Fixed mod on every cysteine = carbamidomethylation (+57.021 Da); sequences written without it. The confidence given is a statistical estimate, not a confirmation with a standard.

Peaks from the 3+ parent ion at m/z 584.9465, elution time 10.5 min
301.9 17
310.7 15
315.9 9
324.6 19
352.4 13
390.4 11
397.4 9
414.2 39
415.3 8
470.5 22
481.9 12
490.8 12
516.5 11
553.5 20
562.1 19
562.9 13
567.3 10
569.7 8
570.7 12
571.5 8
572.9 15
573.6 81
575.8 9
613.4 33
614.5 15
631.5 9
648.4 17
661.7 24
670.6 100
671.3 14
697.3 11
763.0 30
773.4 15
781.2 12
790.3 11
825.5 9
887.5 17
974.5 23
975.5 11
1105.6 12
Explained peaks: 613.4 is y5, 773.4 is y6 +C, 887.5 is y7 +N, 974.5 is y8 +S, 1105.6 is y9 +M, 553.5 is y9^2, 670.6 is y11^2 +PH, 414.2 is b3 +QRE, 648.4 is b5 +PH, 324.6 is b5^2, 390.4 is b6^2 +M, 490.8 is b8^2 +SN, 570.7 is b9^2 +C, 790.3 is b13^2, 481.9 is b8-H2O^2, 415.3 is b3 13C, 614.5 is y5 13C, 975.5 is y8 13C
Ranking: {"QREPHMSNCPVLER": "99%"}
Precursor error: -1.1 ppm | Intensity explained: 51% | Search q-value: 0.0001 | Protein: Manganese/iron superoxide dismutase C-terminal domain-containing protein (Tb04.26G5.610, Q585I1) | Position in protein: 51-64 | Organism: Trypanosoma brucei | Measured neutral mass: 1751.818 Da | Residues whose order the peaks leave open: Q1-E3, P4-H5, P10-E13

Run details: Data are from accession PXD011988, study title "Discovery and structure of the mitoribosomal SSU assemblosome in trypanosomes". Sample source (organism): Trypanosoma brucei brucei TREU927. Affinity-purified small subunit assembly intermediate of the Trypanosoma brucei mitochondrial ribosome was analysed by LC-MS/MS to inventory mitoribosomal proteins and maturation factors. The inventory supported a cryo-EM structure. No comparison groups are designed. Experimental condition: strain: TREU927; material: affinity-purified mitoribosomal small subunit assembly intermediate. The enzyme used for digestion was trypsin. These spectra were measured on LTQ Orbitrap Elite. Fragment tolerance: 0.5 m/z.